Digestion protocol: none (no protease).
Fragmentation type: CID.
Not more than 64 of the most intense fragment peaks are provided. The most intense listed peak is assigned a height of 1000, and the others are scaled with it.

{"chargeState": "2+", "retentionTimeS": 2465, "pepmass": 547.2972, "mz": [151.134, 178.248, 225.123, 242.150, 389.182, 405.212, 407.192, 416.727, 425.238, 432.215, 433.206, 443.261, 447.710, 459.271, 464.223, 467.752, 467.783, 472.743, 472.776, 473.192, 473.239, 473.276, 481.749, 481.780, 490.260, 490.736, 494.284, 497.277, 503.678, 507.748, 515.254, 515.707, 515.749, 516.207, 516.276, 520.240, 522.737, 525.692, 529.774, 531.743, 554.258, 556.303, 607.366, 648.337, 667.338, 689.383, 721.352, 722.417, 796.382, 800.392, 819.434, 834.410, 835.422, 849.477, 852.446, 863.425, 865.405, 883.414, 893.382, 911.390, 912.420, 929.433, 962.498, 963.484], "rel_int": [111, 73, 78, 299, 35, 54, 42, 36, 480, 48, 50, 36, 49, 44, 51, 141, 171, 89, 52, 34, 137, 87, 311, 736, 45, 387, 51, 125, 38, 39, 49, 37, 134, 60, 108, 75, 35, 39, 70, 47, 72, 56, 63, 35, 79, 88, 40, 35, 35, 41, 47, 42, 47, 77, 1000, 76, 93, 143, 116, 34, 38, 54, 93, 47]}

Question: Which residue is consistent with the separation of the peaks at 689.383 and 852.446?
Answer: The gap amounts to 163.063; the matching residue is tyrosine (Y) at residue mass 163.063.

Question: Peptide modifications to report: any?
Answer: Modifications to report: none.

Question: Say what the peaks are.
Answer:
225.12 → b2-NH3
242.15 → b2
405.21 → b3
407.19 → YDK internal
432.22 → b7²⁺
443.26 → KTNV internal
472.74 → b8-H2O²⁺
473.24 → b8-NH3²⁺
481.75 → b8²⁺
520.24 → b4
648.34 → b5
689.38 → y6
835.42 → y7-NH3
852.45 → y7
863.43 → b7
962.50 → b8
963.48 → y8-NH3

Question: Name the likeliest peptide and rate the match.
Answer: {"IQYDKTNVL": 0.99}
Probable second peptide in the scan: LPSELERSY/2 at m/z 547.28, with y4 554.26, y5 667.34, y6 796.38, y7 883.41